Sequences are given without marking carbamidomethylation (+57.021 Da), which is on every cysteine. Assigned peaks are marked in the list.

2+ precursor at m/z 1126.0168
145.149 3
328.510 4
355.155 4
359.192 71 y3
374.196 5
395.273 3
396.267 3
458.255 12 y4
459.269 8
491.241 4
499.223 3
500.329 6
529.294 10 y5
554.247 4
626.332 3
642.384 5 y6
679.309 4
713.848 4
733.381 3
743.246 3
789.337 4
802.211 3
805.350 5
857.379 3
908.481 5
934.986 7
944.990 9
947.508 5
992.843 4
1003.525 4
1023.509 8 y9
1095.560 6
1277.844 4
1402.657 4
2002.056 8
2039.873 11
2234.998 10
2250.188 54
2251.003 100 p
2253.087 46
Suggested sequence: VLCLDYDDSFSM(+15.99)FLAVPDK
P(correct): 90%
Molecular formula: C101H151N21O33S2; Precursor mass error: -1.5 ppm; Intensity explained: 44%; Bonds covered: 5 of 18

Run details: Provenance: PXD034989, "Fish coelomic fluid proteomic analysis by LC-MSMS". Enzyme: trypsin. MS instrument: timsTOF Pro.